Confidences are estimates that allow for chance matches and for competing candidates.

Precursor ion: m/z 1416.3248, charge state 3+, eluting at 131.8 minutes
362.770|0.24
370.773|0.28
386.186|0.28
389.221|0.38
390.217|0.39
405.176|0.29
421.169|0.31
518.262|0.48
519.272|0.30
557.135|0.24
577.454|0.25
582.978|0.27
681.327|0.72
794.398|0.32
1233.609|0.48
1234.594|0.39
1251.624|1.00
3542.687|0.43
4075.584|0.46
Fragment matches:
389.22	b(3)
518.26	b(4)
681.33	b(5)
794.40	b(6)
1251.62	b(10)
386.19	y(3)-NH3
1233.61	b(10)-H2O
1234.59	b(10)-NH3
405.18	internal FQE
421.17	internal QEY
Rank 1: IFQEYIEEKAPGAWQLEDERHMSPEFNTFTGYPMR 60%

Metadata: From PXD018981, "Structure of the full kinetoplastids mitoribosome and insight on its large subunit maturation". The study's record names Leishmania tarentolae and Trypanosoma cruzi cruzi. Digest: trypsin. Spectra from Q Exactive, fragmentation method HCD.